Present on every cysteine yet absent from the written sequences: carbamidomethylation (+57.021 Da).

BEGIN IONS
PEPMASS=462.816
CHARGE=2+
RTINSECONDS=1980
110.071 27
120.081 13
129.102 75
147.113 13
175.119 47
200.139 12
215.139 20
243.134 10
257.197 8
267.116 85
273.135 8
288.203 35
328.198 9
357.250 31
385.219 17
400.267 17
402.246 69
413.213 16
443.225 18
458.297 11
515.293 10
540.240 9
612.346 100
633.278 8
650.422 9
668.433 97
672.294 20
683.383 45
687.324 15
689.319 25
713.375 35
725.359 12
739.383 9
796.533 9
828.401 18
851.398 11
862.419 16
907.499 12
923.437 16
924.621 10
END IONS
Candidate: KKPLTPLK [secure]
Matched intensity: 26%; Bonds covered: 5 of 7; Neutral mass: 923.617 Da; Residues whose order the peaks leave open: P3-L4, P6-L7
Annotated peaks: {"668.433": "y6", "129.102": "y1-H2O", "357.250": "y3", "147.113": "y1", "458.297": "y4", "924.621": "parent", "796.533": "y7", "650.422": "y6-H2O", "257.197": "b2"}

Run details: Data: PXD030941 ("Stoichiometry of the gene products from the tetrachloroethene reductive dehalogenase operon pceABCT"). enzyme=trypsin. Acquired on Orbitrap Exploris 480.